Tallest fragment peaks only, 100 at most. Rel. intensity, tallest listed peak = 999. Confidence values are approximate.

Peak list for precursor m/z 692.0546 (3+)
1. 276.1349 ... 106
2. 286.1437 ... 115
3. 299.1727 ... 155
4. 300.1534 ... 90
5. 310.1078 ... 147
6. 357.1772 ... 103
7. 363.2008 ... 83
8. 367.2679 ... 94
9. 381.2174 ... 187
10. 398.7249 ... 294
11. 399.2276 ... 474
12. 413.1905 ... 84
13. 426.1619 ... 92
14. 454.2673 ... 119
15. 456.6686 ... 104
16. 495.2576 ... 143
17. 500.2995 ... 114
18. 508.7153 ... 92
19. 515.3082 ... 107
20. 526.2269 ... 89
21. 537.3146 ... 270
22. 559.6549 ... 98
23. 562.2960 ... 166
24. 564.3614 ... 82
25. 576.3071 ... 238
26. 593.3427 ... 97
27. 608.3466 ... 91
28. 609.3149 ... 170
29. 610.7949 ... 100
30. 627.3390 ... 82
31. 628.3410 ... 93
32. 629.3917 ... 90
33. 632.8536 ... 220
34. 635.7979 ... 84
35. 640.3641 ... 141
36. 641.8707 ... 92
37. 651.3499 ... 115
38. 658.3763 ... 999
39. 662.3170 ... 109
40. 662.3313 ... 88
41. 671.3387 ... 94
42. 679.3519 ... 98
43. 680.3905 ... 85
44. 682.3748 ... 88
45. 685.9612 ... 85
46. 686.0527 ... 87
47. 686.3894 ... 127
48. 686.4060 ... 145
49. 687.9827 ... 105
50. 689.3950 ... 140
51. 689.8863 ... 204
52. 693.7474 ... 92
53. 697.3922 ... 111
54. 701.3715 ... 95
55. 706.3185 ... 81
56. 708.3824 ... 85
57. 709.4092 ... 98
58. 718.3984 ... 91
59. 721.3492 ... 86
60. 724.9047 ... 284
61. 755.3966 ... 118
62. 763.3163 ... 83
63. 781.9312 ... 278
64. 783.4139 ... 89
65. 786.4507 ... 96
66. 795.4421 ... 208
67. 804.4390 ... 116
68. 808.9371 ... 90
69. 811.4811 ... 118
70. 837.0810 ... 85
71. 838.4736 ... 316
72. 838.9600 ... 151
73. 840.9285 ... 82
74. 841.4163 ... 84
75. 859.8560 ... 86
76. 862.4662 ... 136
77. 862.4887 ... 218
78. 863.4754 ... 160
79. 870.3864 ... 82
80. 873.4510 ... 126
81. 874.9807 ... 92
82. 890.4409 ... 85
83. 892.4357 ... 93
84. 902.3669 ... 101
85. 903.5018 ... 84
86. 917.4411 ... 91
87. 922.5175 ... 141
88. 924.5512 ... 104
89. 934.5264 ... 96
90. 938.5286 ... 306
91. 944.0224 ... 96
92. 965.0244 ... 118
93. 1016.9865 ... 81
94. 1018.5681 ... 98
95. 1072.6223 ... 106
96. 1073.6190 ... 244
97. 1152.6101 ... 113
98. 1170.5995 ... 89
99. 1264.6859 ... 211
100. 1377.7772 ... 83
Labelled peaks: 658.38 y6 | 399.23 b4 | 838.47 y15++ | 938.53 y17++ | 724.90 y13++ | 781.93 y14++ | 576.31 y10++ | 632.85 y11++ | 1264.69 y11 | 795.44 y7 | 381.22 b4-H2O | 609.31 b6-NH3 | 863.48 b16-H2O++ | 299.17 internal-LNA | 640.36 y6-H2O | 689.40 y12++ | 686.39 precursor-NH3+++ | 286.14 b3 | 697.39 b7 | 357.18 internal-IDQ | 1018.57 y9-H2O | 608.35 b6-H2O | 686.05 precursor-H2O+++ | 680.39 y12-H2O++ | 1377.78 y12
Proposed sequence: TPSILNAIIDQIHP[+15.9949]DVIAK (confidence 0.70) or other (confidence 0.30)

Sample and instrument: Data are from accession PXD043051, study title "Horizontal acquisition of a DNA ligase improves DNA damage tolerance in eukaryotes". Taxonomy: Adineta vaga. The sample: material: whole animal soluble protein extract. Proteins were digested with trypsin. Instrument = timsTOF Pro.